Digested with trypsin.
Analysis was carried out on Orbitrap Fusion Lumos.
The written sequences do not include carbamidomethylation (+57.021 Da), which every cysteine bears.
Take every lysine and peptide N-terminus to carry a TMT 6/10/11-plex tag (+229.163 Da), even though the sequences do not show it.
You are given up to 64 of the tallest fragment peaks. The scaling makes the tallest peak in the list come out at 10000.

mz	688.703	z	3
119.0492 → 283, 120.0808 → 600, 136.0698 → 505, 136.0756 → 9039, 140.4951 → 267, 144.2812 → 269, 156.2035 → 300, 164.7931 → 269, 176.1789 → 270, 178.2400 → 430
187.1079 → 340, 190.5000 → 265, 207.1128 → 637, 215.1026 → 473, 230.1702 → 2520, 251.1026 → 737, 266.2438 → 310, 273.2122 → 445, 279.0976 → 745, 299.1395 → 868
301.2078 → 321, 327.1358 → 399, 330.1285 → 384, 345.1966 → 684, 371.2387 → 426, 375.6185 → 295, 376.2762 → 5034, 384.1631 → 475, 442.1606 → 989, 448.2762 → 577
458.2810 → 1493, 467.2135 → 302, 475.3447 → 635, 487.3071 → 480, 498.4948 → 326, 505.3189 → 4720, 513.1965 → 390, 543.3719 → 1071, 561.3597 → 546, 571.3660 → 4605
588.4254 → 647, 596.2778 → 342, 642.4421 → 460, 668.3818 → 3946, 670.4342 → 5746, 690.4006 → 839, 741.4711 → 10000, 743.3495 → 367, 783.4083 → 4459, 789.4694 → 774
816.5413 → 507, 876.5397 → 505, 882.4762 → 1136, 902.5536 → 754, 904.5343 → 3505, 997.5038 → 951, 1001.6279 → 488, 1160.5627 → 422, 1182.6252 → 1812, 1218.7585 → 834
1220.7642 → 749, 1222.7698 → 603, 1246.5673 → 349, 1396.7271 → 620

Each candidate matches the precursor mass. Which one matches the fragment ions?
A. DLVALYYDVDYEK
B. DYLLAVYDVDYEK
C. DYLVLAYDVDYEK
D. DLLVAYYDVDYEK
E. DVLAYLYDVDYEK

Answer: D
How many b and y ions match? 13 for A, 11 for B, 11 for C, 15 for D and 11 for E.

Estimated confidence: 0.99
Peaks accounted for:
- 376.2762: y1
- 505.3189: y2
- 668.3818: y3
- 783.4083: y4
- 882.4762: y5
- 997.5038: y6
- 1160.5627: y7
- 345.1966: b1
- 458.2810: b2
- 571.3660: b3
- 670.4342: b4
- 741.4711: b5
- 904.5343: b6
- 1182.6252: b8
- 1396.7271: b10
- 487.3071: y2-H2O
- 543.3719: a3
- 642.4421: a4
- 876.5397: a6
- 187.1079: internal-DV-CO
- 215.1026: internal-DV
- 251.1026: internal-YD-CO
- 279.0976: internal-YD
- 299.1395: internal-YY-CO
- 327.1358: internal-YY
- 330.1285: internal-DVD
- 442.1606: internal-YYD
- 513.1965: internal-AYYD
- 136.0756: imm(Y)
- 230.1702: intact tag